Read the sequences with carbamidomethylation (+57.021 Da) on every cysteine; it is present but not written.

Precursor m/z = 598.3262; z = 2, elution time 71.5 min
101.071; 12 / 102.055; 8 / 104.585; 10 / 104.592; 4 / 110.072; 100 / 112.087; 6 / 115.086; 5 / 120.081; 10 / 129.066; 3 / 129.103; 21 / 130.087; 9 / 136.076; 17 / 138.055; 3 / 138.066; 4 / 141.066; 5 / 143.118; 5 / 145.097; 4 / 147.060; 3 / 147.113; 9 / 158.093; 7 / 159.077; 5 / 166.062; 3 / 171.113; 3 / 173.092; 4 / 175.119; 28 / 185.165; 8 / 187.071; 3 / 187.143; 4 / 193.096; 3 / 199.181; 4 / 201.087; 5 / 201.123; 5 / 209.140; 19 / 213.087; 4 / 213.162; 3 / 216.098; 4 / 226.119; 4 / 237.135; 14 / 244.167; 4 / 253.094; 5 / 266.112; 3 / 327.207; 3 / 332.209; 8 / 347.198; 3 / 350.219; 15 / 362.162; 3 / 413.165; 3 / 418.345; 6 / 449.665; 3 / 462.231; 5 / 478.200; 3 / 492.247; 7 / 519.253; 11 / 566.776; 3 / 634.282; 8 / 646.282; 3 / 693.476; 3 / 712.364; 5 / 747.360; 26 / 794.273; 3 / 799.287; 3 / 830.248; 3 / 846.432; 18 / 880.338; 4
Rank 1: LVHVLDGTGER (prob. 99%)
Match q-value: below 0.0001; From protein: Sigma E factor negative regulatory protein ResB (L490_3526, A0ABR4RJD7); Protein's organism: Bordetella bronchiseptica; Stretches of unproven order: L1-V2, T8-E10
Assigned peaks: E immonium (102.06) | H immonium (110.07) | R-NH3 immonium (112.09) | internal GT-H2O (141.07) | y1-NH3 (158.09) | internal GT (159.08) | y1 (175.12) | a2 (185.17) | internal GE (187.07) | internal VH-CO (209.14) | b2 (213.16) | internal GTG (216.10) | internal VH (237.14) | b3-H2O (332.21) | b3 (350.22) | y4 (462.23) | y9 2+ (492.25) | y5 (519.25) | y6 (634.28) | y7 (747.36) | y8 (846.43)

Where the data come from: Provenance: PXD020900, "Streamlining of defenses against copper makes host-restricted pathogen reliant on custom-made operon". The sample comes from Bordetella bronchiseptica. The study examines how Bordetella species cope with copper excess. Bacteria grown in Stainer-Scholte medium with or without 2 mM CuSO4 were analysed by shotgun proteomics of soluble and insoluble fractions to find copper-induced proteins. Proteins were proteolysed with trypsin. The measurements were made on Q Exactive.